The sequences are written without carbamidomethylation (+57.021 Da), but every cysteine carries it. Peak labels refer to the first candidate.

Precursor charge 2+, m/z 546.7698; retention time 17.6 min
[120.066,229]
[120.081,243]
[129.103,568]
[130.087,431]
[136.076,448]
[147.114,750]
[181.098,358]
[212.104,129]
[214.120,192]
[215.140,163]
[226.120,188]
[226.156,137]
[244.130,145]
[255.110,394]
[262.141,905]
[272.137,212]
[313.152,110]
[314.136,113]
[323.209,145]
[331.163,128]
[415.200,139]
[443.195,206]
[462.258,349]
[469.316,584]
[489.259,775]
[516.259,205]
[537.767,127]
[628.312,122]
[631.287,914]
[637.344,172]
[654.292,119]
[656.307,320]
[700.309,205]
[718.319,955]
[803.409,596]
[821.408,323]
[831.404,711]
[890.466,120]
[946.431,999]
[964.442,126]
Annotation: y1 +K = 147.114, y2 +D = 262.141, y4 +SI = 462.258, y7 +PFD = 821.408, y8++ +R = 489.259, b2 +DR = 272.137, b4 +PF = 516.259, b5 +D = 631.287, b6 +S = 718.319, b7 +I = 831.404, b8 +D = 946.431, y1-H2O = 129.103, y1-NH3 = 130.087, y2-H2O = 244.130, b2-NH3 = 255.110, b6-H2O = 700.309, a7 = 803.409, prec-H2O++ = 537.767, imm(F) = 120.081
Peptide candidates:
#1 DRPFDSIDK [99%]
Modifications: none | Theoretical neutral mass: 1091.5247 Da | Mass error: +0.3 ppm | Bond coverage: 7 of 8 | Neutral mass: 1091.525 Da

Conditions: The analysed material came from Candidatus Kuenenia stuttgartensis. The sample: run type: fraction series; strain: CSTR1; material: cell extract; extract: size exclusion fraction F17 (0.5 mL); fraction: F17. Peptides were generated by digestion with trypsin. Precursors were fragmented using HCD; instrument: Orbitrap Fusion.